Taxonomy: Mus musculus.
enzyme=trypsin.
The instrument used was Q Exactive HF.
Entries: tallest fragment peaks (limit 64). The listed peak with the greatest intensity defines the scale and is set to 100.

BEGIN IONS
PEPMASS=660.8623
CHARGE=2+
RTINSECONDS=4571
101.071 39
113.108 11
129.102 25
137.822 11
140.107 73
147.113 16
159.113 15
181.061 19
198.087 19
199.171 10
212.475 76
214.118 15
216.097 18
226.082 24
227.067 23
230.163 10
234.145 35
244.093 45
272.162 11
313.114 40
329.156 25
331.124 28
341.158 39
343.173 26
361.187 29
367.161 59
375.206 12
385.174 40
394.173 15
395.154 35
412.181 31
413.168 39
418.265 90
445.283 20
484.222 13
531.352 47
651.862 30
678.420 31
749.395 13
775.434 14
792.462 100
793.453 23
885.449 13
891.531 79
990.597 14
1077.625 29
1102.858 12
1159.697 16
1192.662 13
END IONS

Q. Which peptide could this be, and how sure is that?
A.
1. QDSVVNFLK[+56.0262]SK, 0.90

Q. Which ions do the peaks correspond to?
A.
  147.113 y1 +K
  234.145 y2 +S
  418.265 y3 +K[+56.0262]
  531.352 y4 +L
  678.420 y5 +F
  792.462 y6 +N
  891.531 y7 +V
  990.597 y8 +V
  1077.625 y9 +S
  1192.662 y10 +D
  244.093 b2 +QD
  331.124 b3 +S
  129.102 y1-H2O
  775.434 y6-NH3
  226.082 b2-H2O
  227.067 b2-NH3
  313.114 b3-H2O
  412.181 b4-H2O
  413.168 b4-NH3
  885.449 b8-H2O
  101.071 a1
  216.097 a2
  651.862 p-H2O 2+
  214.118 int(VN)
  272.162 int(K[+56.0262]S)
  361.187 int(VNF)
  375.206 int(NFL)
  445.283 int(FLK[+56.0262])

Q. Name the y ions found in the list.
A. y1, y2, y3, y4, y5, y6, y7, y8, y9 and y10.